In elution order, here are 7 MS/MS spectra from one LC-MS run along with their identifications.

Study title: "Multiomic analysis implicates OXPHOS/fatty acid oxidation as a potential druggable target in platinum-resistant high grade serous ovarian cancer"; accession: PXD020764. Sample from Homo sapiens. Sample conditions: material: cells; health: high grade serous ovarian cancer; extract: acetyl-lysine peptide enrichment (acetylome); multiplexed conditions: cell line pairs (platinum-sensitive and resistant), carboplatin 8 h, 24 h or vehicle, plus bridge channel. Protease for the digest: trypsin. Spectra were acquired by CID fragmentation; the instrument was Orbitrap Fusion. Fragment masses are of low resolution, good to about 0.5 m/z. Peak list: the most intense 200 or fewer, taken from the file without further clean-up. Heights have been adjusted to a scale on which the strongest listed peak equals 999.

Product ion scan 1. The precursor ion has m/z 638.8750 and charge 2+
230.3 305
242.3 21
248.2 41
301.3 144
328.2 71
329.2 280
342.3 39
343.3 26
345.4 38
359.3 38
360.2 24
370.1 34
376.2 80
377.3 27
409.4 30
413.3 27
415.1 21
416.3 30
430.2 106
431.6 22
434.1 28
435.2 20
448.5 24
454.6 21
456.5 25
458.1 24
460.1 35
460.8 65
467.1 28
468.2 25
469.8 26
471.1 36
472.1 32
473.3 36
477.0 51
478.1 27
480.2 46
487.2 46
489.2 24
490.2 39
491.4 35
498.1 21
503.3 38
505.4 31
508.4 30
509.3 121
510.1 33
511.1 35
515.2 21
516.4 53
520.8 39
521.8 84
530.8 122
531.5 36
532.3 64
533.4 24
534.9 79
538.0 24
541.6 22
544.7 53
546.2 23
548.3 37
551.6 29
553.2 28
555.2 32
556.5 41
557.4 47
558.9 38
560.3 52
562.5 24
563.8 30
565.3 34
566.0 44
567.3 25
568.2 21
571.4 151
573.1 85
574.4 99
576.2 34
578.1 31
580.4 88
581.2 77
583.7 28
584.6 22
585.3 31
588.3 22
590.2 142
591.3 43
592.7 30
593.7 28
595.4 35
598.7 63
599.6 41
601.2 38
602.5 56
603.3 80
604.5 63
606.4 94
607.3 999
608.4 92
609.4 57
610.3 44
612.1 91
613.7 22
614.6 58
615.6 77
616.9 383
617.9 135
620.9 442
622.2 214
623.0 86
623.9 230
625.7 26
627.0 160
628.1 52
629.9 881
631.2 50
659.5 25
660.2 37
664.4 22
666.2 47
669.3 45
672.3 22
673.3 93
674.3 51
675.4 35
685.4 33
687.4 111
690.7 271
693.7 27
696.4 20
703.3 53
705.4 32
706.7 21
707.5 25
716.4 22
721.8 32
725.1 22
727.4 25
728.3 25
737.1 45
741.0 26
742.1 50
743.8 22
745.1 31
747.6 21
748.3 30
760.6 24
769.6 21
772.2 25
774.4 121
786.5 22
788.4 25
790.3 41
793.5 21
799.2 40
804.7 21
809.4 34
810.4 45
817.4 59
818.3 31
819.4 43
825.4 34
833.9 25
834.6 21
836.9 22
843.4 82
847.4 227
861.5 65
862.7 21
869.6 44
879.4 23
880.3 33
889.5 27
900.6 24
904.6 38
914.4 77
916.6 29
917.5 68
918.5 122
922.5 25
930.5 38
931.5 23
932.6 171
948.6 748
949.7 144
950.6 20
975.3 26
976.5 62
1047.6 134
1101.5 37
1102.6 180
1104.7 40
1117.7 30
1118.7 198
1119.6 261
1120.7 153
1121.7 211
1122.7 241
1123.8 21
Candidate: [+229.1629]-VTGSLSSAK[+42.0106]R (confidence 99%)
Intensity explained: 25%
Protein: Flap endonuclease 1 (FEN1, P39748)
Location: 346-355
Species: Homo sapiens
Precursor neutral mass: 1275.735 Da
Peak annotations:
ion	m/z
a1	301.3
b1	329.2
y3	416.3
b2	430.2
y4	503.3
b4	574.4
y5	590.2
y5 iso1	591.3
parent-H2O++	629.9
b5	687.4
b6	774.4
b7-H2O	843.4
y8	847.4
b7	861.5
b7 iso1	862.7
b8	932.6
y9	948.6
y9 iso1	949.7
b9	1102.6

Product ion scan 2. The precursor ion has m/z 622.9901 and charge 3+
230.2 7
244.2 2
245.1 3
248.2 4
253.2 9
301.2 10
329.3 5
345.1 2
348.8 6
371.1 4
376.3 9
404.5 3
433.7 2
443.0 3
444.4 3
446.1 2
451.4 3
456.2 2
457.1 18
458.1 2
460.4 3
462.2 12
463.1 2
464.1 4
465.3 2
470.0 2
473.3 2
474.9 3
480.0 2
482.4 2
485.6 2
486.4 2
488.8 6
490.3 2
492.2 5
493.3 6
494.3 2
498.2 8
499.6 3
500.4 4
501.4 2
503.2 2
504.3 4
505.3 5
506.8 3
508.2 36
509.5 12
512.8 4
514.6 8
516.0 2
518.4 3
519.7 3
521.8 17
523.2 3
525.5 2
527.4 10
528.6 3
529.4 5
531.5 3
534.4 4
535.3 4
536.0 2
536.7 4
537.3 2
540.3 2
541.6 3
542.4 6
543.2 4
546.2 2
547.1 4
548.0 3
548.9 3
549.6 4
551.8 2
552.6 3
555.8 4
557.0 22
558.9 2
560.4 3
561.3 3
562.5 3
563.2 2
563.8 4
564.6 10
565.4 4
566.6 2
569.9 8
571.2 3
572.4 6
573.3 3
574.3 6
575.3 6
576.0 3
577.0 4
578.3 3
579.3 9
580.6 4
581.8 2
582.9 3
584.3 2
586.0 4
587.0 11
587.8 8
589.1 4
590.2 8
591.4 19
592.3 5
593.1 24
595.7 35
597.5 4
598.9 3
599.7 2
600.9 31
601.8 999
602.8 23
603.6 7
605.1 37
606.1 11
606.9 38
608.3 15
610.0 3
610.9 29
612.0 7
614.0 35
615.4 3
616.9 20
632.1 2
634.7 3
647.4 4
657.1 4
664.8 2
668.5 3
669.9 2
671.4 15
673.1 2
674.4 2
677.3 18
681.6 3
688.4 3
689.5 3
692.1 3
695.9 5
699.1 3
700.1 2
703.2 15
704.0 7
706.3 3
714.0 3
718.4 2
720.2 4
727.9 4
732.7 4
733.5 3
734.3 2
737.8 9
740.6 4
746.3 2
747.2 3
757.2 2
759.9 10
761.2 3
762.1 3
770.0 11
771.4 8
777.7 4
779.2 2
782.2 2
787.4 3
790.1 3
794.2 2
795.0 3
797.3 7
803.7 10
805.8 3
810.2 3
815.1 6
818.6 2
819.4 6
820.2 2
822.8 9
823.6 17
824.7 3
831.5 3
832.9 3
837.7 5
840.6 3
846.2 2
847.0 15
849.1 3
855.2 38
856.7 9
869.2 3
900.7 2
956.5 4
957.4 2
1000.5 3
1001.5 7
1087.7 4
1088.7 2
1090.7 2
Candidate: [+229.1629]-VYTM[+15.9949]GPPREELSSR (confidence 90%)
Intensity explained: 1%
Precursor neutral mass: 1865.948 Da
Peak annotations:
ion	m/z
b3	593.1

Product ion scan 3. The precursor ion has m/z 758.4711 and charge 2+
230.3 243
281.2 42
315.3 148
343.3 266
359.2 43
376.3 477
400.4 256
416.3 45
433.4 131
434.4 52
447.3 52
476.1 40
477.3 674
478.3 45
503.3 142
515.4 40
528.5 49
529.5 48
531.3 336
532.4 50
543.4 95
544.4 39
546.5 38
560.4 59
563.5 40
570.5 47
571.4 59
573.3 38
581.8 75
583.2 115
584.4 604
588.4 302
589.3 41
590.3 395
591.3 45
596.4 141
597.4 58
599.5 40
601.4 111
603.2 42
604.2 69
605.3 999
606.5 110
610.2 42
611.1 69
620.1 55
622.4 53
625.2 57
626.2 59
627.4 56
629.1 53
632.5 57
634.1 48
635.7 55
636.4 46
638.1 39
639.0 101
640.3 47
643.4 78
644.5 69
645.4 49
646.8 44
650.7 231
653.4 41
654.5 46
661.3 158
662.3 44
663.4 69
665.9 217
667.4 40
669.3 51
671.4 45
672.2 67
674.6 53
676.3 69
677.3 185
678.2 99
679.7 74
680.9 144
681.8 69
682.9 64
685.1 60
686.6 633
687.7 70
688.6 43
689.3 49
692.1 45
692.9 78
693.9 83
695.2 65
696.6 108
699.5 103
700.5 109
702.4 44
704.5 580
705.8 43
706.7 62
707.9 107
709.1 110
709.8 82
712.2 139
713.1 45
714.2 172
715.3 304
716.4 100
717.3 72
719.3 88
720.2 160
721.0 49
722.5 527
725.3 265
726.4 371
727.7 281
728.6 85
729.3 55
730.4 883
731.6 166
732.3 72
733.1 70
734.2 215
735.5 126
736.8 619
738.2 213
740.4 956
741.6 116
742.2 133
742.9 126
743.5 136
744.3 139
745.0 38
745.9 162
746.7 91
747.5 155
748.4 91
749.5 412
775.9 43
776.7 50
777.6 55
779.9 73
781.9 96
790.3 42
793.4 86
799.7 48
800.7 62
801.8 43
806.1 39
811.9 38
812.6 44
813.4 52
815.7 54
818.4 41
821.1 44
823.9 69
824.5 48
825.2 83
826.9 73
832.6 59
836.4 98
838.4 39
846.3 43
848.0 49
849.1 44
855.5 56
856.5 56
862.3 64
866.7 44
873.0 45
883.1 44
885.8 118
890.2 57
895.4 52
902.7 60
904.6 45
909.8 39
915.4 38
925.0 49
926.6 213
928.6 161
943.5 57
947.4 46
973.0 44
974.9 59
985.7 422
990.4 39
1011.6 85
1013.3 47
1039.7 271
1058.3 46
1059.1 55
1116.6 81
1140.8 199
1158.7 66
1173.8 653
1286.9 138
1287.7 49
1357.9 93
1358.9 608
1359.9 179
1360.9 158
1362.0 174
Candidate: [+229.1629]-IGMGK[+42.0106]PAITK[+229.1629] (confidence 99%)
Intensity explained: 23%
Protein: Histone-lysine N-methyltransferase 2C (KMT2C, Q8NEZ4)
Location: 823-832
Species: Homo sapiens
Precursor neutral mass: 1514.928 Da
Peak annotations:
ion	m/z
a1	315.3
b1	343.3
y1	376.3
b2	400.4
y2	477.3
y2 iso1	478.3
a3	503.3
b3	531.3
b3 iso1	532.4
a4	560.4
b4-H2O	570.5
b4	588.4
b4 iso1	589.3
y3	590.3
y3 iso1	591.3
parent-H2O++	749.5
b6	855.5
b7	926.6
y6	928.6
y7	985.7
a8	1011.6
b8	1039.7
y8	1116.6
b9	1140.8
y9	1173.8

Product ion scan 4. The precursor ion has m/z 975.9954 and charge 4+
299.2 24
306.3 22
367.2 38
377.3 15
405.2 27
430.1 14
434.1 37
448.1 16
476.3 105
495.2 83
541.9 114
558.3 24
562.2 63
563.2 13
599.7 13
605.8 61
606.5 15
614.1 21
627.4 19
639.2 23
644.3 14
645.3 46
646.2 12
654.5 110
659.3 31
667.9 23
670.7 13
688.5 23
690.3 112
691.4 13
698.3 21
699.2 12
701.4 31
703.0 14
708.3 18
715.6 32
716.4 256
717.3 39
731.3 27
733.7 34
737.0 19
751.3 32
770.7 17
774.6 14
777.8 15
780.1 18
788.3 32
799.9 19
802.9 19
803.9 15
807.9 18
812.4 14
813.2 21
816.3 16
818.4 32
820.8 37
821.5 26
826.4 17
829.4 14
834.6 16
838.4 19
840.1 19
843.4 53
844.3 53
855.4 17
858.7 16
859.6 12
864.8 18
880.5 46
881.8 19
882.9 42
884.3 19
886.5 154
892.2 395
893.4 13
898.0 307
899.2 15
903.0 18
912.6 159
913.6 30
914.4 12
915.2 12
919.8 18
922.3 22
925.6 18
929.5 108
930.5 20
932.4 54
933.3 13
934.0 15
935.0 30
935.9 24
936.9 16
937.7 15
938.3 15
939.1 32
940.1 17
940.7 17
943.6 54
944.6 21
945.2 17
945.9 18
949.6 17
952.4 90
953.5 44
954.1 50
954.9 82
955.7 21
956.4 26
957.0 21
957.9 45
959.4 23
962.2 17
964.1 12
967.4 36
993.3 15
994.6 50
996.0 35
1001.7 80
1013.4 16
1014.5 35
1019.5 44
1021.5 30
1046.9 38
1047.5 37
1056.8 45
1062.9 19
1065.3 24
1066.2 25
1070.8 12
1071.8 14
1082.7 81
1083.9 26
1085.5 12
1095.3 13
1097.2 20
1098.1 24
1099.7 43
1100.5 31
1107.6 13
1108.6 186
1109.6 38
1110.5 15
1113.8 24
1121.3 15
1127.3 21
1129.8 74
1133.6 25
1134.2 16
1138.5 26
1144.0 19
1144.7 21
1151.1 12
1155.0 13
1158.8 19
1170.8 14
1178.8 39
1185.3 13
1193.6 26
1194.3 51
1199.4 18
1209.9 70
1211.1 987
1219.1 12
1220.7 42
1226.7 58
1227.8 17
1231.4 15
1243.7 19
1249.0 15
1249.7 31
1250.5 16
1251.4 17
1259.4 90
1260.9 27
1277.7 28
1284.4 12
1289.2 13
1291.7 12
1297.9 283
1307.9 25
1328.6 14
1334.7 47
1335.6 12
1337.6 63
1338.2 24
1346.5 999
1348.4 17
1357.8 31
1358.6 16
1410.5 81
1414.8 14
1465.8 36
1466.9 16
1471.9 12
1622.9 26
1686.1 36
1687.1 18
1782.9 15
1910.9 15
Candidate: [+229.1629]-ISQSAPVK[+42.0106]QPPPLAPQSPQGGVMGGSNSNQQQQMR (confidence 99%)
Intensity explained: 40%
Protein: Transcriptional coactivator YAP1 (YAP1, P46937)
Location: 273-307
Species: Homo sapiens
Precursor neutral mass: 3899.952 Da
Peak annotations:
ion	m/z
y3	434.1
b8++	541.9
b3	558.3
y4	562.2
y4 iso1	563.2
b4	645.3
b4 iso1	646.2
b10++	654.5
y5	690.3
y5 iso1	691.4
b5	716.4
b5 iso1	717.3
y6	818.4
b15++	892.2
b7	912.6
b7 iso1	913.6
y7	932.4
y7 iso1	933.3
y18++	952.4
y19++	996.0
y8	1019.5
b8	1082.7
b8 iso1	1083.9
y21++	1108.6
y9	1133.6
y11-H2O	1259.4
y11	1277.7
y25++	1297.9
b10	1307.9
y12	1334.7
y12 iso1	1335.6
y26++	1346.5
y27++	1410.5
y13	1465.8
y13 iso1	1466.9
b14	1686.1
b14 iso1	1687.1

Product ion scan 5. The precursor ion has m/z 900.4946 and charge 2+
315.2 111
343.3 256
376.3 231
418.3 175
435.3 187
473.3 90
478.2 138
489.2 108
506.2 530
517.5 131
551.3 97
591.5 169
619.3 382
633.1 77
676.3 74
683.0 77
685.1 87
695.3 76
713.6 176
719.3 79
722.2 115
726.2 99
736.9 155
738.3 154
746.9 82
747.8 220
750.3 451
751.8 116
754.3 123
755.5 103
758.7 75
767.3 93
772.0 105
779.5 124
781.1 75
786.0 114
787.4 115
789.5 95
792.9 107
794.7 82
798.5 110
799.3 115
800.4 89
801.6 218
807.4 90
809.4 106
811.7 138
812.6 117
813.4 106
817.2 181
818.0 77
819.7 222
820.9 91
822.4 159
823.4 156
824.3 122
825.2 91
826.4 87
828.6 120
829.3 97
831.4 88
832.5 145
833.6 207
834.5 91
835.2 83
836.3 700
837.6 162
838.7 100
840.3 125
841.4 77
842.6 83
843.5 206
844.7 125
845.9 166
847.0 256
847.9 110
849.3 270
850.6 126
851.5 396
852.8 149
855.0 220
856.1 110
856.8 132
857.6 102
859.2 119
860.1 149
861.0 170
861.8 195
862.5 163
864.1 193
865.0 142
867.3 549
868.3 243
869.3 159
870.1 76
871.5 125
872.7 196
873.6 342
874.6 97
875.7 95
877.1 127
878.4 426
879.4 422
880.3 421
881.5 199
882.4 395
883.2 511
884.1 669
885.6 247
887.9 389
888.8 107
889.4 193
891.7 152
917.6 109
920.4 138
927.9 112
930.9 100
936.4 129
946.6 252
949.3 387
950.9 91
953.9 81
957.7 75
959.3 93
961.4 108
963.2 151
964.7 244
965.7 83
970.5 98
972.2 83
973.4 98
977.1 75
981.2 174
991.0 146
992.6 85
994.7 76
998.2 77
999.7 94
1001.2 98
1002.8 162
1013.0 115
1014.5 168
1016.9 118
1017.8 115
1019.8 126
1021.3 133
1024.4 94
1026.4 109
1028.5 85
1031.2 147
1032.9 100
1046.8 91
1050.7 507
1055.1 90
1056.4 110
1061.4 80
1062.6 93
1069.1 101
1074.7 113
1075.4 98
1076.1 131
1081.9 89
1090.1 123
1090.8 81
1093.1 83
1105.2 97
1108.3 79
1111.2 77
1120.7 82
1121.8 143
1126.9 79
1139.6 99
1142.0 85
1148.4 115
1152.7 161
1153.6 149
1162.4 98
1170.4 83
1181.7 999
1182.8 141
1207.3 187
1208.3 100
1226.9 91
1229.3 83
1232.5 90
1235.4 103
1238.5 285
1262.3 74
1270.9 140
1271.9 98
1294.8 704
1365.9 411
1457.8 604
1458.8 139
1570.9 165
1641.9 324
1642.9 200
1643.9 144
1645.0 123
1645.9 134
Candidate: [+229.1629]-LYIMTLGC[+57.0215]LAPYR (confidence 99%)
Intensity explained: 24%
Protein: N-alpha-acetyltransferase 50 (NAA50, Q9GZZ1)
Location: 72-84
Species: Homo sapiens
Precursor neutral mass: 1798.975 Da
Peak annotations:
ion	m/z
a1	315.2
b1	343.3
y3	435.3
a2	478.2
y4 or b2	506.2
a3 or y10++	591.5
y5 or b3	619.3
b4	750.3
y6	779.5
y7	836.3
b5	851.5
parent-H2O++	891.7
y8	949.3
b6	964.7
b6 iso1	965.7
y9	1050.7
y10	1181.7
y10 iso1	1182.8
y11 or b9	1294.8
b10	1365.9
y12	1457.8
y12 iso1	1458.8

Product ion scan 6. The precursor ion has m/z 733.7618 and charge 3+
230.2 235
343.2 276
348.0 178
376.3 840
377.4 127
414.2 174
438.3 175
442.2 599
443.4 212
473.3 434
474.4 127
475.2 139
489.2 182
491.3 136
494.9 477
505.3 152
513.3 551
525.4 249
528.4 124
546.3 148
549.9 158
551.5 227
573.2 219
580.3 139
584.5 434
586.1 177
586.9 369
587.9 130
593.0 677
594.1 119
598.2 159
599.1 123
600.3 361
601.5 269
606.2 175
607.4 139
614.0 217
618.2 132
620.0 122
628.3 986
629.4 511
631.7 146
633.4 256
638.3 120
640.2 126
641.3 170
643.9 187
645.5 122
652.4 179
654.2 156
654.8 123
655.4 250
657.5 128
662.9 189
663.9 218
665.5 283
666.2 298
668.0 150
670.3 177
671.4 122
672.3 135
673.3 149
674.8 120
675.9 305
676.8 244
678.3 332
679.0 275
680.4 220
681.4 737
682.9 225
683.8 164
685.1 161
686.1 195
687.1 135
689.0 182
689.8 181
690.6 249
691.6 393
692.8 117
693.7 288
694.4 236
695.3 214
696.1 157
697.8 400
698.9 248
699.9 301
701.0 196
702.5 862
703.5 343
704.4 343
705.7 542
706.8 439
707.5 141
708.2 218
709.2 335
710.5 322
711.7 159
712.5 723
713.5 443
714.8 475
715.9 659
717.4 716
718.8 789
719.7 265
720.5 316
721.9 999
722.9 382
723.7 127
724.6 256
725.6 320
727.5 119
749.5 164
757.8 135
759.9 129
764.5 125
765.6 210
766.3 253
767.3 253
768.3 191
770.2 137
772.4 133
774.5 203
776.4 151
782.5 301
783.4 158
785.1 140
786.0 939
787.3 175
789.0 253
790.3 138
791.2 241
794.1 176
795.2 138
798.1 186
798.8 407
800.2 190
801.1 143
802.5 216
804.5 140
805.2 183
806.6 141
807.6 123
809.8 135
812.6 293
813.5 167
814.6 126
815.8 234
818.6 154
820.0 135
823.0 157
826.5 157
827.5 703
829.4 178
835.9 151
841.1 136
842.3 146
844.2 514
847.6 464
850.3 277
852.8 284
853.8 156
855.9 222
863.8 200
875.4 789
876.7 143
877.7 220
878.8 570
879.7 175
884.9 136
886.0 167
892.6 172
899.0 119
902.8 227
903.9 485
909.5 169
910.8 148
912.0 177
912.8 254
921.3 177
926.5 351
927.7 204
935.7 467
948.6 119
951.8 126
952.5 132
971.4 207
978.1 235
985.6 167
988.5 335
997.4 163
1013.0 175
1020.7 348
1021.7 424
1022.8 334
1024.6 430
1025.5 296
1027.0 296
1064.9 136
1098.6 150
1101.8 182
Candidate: [+229.1629]-WIAFQILTAVDQAHK[+229.1629] (confidence 90%)
Intensity explained: 11%
Protein: Phosphoinositide 3-kinase regulatory subunit 4 (PIK3R4, Q99570)
Location: 127-141
Species: Homo sapiens
Precursor neutral mass: 2198.264 Da
Peak annotations:
ion	m/z
y1	376.3
y1 iso1	377.4
y2	513.3
y8++	549.9
b7++	551.5
y3	584.5
b3	600.3
y10++	662.9
y4	712.5
y5	827.5
b13++	844.2
y14++	892.6
y6	926.5
y6 iso1	927.7
y8	1098.6
b7	1101.8

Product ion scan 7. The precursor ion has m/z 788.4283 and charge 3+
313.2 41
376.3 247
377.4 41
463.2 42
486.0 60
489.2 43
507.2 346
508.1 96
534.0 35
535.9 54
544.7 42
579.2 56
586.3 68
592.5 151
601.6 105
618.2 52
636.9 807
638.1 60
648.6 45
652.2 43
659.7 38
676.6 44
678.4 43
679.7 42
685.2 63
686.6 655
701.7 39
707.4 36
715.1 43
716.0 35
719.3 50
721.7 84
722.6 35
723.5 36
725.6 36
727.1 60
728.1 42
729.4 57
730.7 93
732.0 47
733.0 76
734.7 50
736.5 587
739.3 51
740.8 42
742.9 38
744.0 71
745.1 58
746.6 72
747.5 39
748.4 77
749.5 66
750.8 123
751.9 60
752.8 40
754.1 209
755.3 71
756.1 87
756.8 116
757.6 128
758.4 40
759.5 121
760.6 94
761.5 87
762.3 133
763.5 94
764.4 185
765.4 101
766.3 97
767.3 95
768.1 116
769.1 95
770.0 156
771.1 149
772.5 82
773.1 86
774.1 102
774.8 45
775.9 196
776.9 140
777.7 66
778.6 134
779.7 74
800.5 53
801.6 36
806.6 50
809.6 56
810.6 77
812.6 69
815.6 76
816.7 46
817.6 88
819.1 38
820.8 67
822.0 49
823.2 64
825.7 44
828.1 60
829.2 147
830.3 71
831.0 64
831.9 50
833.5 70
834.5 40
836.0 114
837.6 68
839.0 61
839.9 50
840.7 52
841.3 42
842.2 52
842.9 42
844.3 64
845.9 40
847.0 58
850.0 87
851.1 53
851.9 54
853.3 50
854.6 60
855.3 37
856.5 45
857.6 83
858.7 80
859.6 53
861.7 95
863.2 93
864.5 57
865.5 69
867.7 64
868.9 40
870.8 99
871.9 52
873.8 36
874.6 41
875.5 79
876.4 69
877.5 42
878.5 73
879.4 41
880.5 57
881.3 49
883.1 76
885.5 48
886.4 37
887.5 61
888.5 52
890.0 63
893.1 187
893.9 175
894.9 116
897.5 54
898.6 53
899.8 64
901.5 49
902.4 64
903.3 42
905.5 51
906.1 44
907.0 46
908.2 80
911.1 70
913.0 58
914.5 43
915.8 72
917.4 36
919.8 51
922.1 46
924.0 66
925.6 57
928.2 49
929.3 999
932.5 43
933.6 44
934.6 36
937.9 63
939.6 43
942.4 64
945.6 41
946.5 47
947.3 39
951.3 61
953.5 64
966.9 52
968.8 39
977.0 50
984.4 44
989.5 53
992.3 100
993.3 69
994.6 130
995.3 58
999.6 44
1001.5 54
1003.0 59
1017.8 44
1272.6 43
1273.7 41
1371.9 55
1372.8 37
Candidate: [+229.1629]-YSVFFQSLAVVEQEMK[+229.1629] (confidence 99%)
Intensity explained: 26%
Protein: 26S proteasome non-ATPase regulatory subunit 6 (PSMD6, Q15008)
Location: 268-283
Species: Homo sapiens
Precursor neutral mass: 2362.263 Da
Peak annotations:
ion	m/z
y1	376.3
y1 iso1	377.4
y2	507.2
y2 iso1	508.1
b8-H2O++	592.5
b8++	601.6
b9++	636.9
b10++	686.6
y4	764.4
y4 iso1	765.4
y13++	893.1
b14++	929.3
y6	992.3
y6 iso1	993.3
b15++	994.6
b6	1001.5
b9	1272.6
b9 iso1	1273.7